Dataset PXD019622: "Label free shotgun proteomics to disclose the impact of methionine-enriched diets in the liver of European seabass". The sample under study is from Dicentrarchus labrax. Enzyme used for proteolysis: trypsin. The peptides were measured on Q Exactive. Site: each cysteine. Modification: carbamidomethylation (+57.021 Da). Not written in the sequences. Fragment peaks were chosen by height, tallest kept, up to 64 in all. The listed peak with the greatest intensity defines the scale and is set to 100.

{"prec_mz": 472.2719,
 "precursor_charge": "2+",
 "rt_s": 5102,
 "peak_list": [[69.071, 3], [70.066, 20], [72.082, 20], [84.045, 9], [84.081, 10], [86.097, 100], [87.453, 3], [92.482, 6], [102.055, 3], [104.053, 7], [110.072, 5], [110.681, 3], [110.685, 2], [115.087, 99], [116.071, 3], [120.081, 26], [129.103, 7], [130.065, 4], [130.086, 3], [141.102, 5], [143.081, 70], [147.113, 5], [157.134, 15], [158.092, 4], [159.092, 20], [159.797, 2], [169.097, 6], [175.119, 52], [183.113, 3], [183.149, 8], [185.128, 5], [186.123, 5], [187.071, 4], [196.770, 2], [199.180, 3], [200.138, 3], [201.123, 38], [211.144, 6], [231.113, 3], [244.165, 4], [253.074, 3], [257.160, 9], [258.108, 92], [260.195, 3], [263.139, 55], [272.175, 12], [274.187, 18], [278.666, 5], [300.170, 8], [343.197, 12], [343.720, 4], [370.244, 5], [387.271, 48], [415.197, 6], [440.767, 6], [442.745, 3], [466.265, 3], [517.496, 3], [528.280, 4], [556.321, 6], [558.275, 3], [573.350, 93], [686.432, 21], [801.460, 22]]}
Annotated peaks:
86.10  imm L/I
115.09  a2
573.35  y4
258.11  b3
143.08  b2
175.12  y1
387.27  y3
801.46  y6
686.43  y5
159.09  imm W
72.08  imm V
274.19  y2
272.18  internal-IW-CO
257.16  y2-NH3
300.17  internal-IW
415.20  internal-DIW
556.32  y4-NH3
278.67  y4-NH3^2
370.24  y3-NH3
187.07  internal-AD
343.72  y5^2
528.28  internal-DIWL
158.09  y1-NH3
Peptide call: AADIWLVR (99%)
Mods: none; Bonds covered: 6 of 7; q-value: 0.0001; Precursor neutral mass: 942.529 Da; Stretches of unproven order: none